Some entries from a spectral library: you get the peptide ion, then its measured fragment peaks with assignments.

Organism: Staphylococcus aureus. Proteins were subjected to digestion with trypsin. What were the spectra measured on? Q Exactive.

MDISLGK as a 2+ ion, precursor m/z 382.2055
(120.081, 0.06)|(122.081, 1.00)|(129.102, 0.08) "y1-H2O"|
(130.086, 0.01) "y1-NH3"|(136.071, 0.01)|(136.076, 0.15)|
(141.102, 0.01)|(147.113, 0.10) "y1"|(156.101, 0.01)|
(161.682, 0.01)|(173.075, 0.01)|(173.128, 0.04)|
(175.119, 0.02)|(185.103, 0.01)|(187.362, 0.01)|
(199.180, 0.02)|(201.069, 0.03)|(201.123, 0.10)|
(204.134, 0.14) "y2"|(204.301, 0.01)|(219.080, 0.05) "a2"|
(225.098, 0.04)|(229.118, 0.05)|(231.113, 0.10)|
(247.075, 0.07) "b2"|(249.123, 0.03)|(249.159, 0.02)|
(259.108, 0.02)|(260.197, 0.09)|(263.139, 0.08)|
(274.118, 0.02)|(288.202, 0.03)|(298.139, 0.04) "internal-DIS-H2O"|
(316.150, 0.03) "internal-DIS"|(317.218, 0.11) "y3"|(320.171, 0.02)|
(338.180, 0.01)|(358.177, 0.02)|(358.202, 0.02)|
(371.229, 0.11) "internal-ISLG"|(386.239, 0.01) "y4-H2O"|(389.240, 0.04)|
(390.705, 0.01)|(404.250, 0.18) "y4"|(414.032, 0.02)|
(414.059, 0.02)|(460.285, 0.03)|(488.308, 0.08)|
(502.297, 0.04)|(508.094, 0.02)|(517.333, 0.16) "y5"|
(538.298, 0.03)|(544.255, 0.02)|(588.001, 0.02)|
(600.312, 0.03)|(632.360, 0.32) "y6"|(663.354, 0.03)|
(686.004, 0.02)|(714.396, 0.03)
Chance of being right: 0.99

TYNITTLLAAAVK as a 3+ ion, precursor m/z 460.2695
(122.081, 0.05)|(129.102, 0.09) "y1-H2O"|(130.086, 0.07) "y1-NH3"|
(136.075, 0.12) "immonium Y"|(143.081, 0.08) "internal-AA"|(147.112, 0.15) "y1"|
(149.044, 0.06)|(157.133, 0.05) "internal-LA-CO"|(167.055, 0.07)|
(185.092, 0.04)|(185.128, 0.09) "internal-LA"|(187.144, 0.08)|
(197.128, 0.04)|(199.180, 0.06)|(200.139, 0.18) "internal-NI-CO"|
(214.118, 0.28) "internal-AAA"|(221.084, 0.05)|(225.042, 0.09)|
(228.134, 0.10) "internal-NI"|(237.123, 0.42) "a2"|(239.094, 0.11)|
(246.181, 0.22) "y2"|(256.165, 0.14) "internal-LAA"|(265.118, 0.16) "b2"|
(278.113, 0.15) "internal-YN"|(285.191, 0.11)|(298.175, 0.04)|
(299.062, 0.08)|(299.207, 0.06) "y3-H2O"|(311.171, 0.09)|
(313.187, 0.14) "internal-AAAV"|(317.218, 0.18) "y3"|(327.202, 0.18) "internal-LAAA"|
(329.662, 0.06)|(338.668, 0.04)|(346.176, 0.04)|
(355.234, 0.04)|(370.121, 0.05)|(379.160, 0.42) "b3"|
(381.248, 0.05)|(388.254, 0.40) "y4"|(391.197, 0.04) "internal-YNI"|
(398.275, 0.07)|(426.270, 0.11)|(447.223, 0.04)|
(457.207, 0.05)|(464.250, 0.11) "a4"|(474.234, 0.09) "b4-H2O"|
(492.244, 0.19) "b4"|(572.375, 1.00) "y6"|(575.282, 0.17) "b5-H2O"|
(605.328, 0.05)|(640.308, 0.04)|(641.291, 0.09)|
(658.317, 0.17)|(676.328, 0.15) "b6-H2O"|(685.459, 0.22) "y7"|
(694.339, 0.10) "b6"|(771.401, 0.09)|(786.507, 0.21) "y8"|
(789.411, 0.09) "b7-H2O"|(807.422, 0.06) "b7"|(851.534, 0.09)|
(887.557, 0.09) "y9"
Chance of being right: 0.99

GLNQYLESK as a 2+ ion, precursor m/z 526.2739
(120.081, 0.04)|(122.081, 0.06)|(129.102, 0.12) "y1-H2O"|
(130.086, 0.07) "y1-NH3"|(132.077, 0.11)|(136.075, 0.09) "immonium Y"|
(143.118, 1.00) "a2"|(147.112, 0.11) "y1"|(156.076, 0.04)|
(171.112, 0.26) "b2"|(171.149, 0.10)|(175.119, 0.04)|
(186.123, 0.05)|(199.144, 0.05)|(216.134, 0.06) "y2-H2O"|
(226.082, 0.11)|(234.144, 0.60) "y2"|(243.108, 0.29) "internal-NQ"|
(243.134, 0.05) "internal-LE"|(249.159, 0.07) "internal-YL-CO"|(251.102, 0.04)|
(277.154, 0.06) "internal-YL"|(285.086, 0.03)|(285.155, 0.08) "b3"|
(288.202, 0.07)|(302.182, 0.04)|(344.123, 0.07)|
(345.176, 0.36) "y3-H2O"|(361.150, 0.07)|(363.187, 0.32) "y3"|
(371.135, 0.04)|(388.186, 0.05)|(389.145, 0.10)|
(396.187, 0.04) "b4-NH3"|(405.212, 0.04) "internal-QYL"|(406.171, 0.25) "internal-NQY"|
(413.214, 0.04) "b4"|(429.140, 0.03)|(458.259, 0.04) "y4-H2O"|
(476.271, 0.53) "y4"|(501.918, 0.04)|(502.229, 0.04)|
(514.229, 0.04)|(519.251, 0.06)|(542.224, 0.06)|
(559.250, 0.04) "b5-NH3"|(596.314, 0.07)|(621.324, 0.04) "y5-H2O"|
(639.334, 0.80) "y5"|(648.298, 0.06)|(749.381, 0.13) "y6-H2O"|
(750.366, 0.24) "y6-NH3"|(767.392, 0.26) "y6"|(777.375, 0.05)|
(829.374, 0.04)|(839.430, 0.07)|(846.398, 0.27)|
(853.448, 0.10)|(863.427, 0.04) "y7-H2O"|(864.408, 0.33) "y7-NH3"|
(875.378, 0.04)|(881.435, 0.90) "y7"|(892.402, 0.05)|
(1016.504, 0.04)
Chance of being right: 0.99

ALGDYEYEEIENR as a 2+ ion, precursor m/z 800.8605
(126.311, 0.02)|(132.529, 0.02)|(136.076, 0.05) "immonium Y"|
(152.461, 0.03)|(157.133, 0.15) "a2"|(185.128, 0.05) "b2"|
(227.881, 0.04)|(230.830, 0.04)|(265.023, 0.03)|
(286.139, 0.04) "internal-LGD"|(289.161, 0.08) "y2"|(293.113, 0.08) "internal-YE"|
(329.337, 0.04)|(336.118, 0.07) "internal-GDY"|(357.176, 0.15) "b4"|
(364.148, 0.05)|(387.065, 0.04)|(407.156, 0.07)|
(418.204, 0.12) "y3"|(448.154, 0.05)|(492.243, 0.08) "a5"|
(520.239, 0.06) "b5"|(531.288, 0.15) "y4"|(649.284, 0.05) "b6"|
(660.328, 0.28) "y5"|(741.307, 0.05)|(789.371, 0.45) "y6"|
(828.542, 0.04)|(847.709, 0.05)|(900.411, 0.05)|
(952.435, 1.00) "y7"|(1063.465, 0.16) "y8-H2O"|(1081.477, 0.68) "y8"|
(1171.503, 0.09)|(1244.541, 0.64) "y9"|(1359.565, 0.11) "y10"|
(1399.578, 0.08)|(1416.586, 0.81) "y11"|(1447.880, 0.06)
Chance of being right: 0.99

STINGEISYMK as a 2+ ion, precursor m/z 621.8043
(129.102, 0.03) "y1-H2O"|(141.102, 0.21)|(143.081, 0.05)|
(147.112, 0.04) "y1"|(161.092, 0.08) "a2"|(169.097, 0.13)|
(171.076, 0.02) "b2-H2O"|(187.144, 0.04)|(189.087, 0.11) "b2"|
(199.107, 0.03)|(227.102, 0.04)|(228.134, 0.03)|
(256.165, 0.03)|(261.155, 0.03)|(266.149, 0.03)|
(278.153, 0.08) "y2"|(284.160, 0.11) "b3-H2O"|(301.114, 0.04) "internal-NGE"|
(323.172, 0.02)|(328.150, 0.03)|(340.197, 0.02)|
(358.208, 0.18)|(369.176, 0.02)|(397.170, 0.02)|
(414.200, 0.02) "y7 2+"|(425.203, 0.02)|(441.215, 0.07) "y3"|
(447.223, 0.02)|(469.241, 0.06)|(475.217, 0.03)|
(483.219, 0.03)|(487.250, 0.07)|(532.237, 0.02)|
(560.308, 0.03)|(572.271, 0.02)|(588.300, 0.03)|
(600.335, 0.05)|(629.255, 0.03)|(641.330, 0.13) "y5"|
(646.282, 0.02)|(685.353, 0.03)|(699.338, 0.02)|
(717.342, 0.09)|(747.403, 0.06)|(770.377, 0.05) "y6"|
(814.394, 0.10)|(827.394, 0.28) "y7"|(848.449, 0.13)|
(906.404, 0.03)|(924.412, 0.13) "y8-NH3"|(941.438, 0.58) "y8"|
(952.407, 0.04)|(959.478, 0.02)|(977.493, 0.05)|
(1025.489, 0.02)|(1037.494, 0.06) "y9-NH3"|(1054.522, 0.17) "y9"|
(1055.488, 0.16)|(1065.492, 0.02)|(1074.545, 1.00)|
(1075.441, 0.02)|(1153.588, 0.03)|(1171.597, 0.49)|
(1224.604, 0.02)
Chance of being right: 0.99

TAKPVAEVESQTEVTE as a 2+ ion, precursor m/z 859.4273
(125.219, 0.03)|(125.980, 0.03)|(129.013, 0.04)|
(129.098, 0.04)|(129.102, 0.34)|(145.374, 0.04)|
(148.060, 0.18) "y1"|(160.789, 0.04)|(168.066, 0.04)|
(168.702, 0.04)|(169.133, 0.05)|(201.123, 0.21) "internal-VT"|
(211.108, 0.05) "internal-EV-H2O"|(216.098, 0.06) "internal-SQ"|(229.118, 0.07) "internal-EV"|
(231.098, 0.24) "y2-H2O"|(249.107, 1.00) "y2"|(249.119, 0.07)|
(297.295, 0.06)|(299.133, 0.09)|(312.155, 0.06)|
(330.165, 0.16) "y3-H2O"|(348.176, 0.07) "y3"|(397.207, 0.21) "internal-PVAE"|
(399.380, 0.05)|(417.551, 0.05)|(428.179, 0.09)|
(446.188, 0.08) "internal-ESQT"|(497.308, 0.13) "b5"|(498.260, 0.06) "b10-NH3 2+"|
(503.056, 0.06)|(527.331, 0.07)|(545.257, 0.07)|
(568.345, 0.17) "b6"|(600.339, 0.08)|(606.008, 0.07)|
(625.317, 0.17) "internal-PVAEVE"|(630.209, 0.06)|(642.561, 0.07)|
(656.286, 0.11)|(671.843, 0.08)|(674.296, 0.06)|
(697.387, 0.24) "b7"|(745.387, 0.13)|(753.416, 0.09)|
(786.399, 0.14)|(796.459, 0.23) "b8"|(834.772, 0.07)|
(898.512, 0.08)|(923.452, 0.08)|(925.498, 0.22) "b9"|
(968.504, 0.12)|(998.989, 0.08)|(1012.529, 0.08) "b10"|
(1071.497, 0.12)|(1123.583, 0.10)|(1140.585, 0.13) "b11"|
(1223.625, 0.17) "b12-H2O"|(1241.635, 0.21) "b12"|(1297.645, 0.10)|
(1352.668, 0.13) "b13-H2O"|(1370.681, 0.25) "b13"|(1452.742, 0.10)|
(1469.745, 0.13) "b14"
Chance of being right: 0.99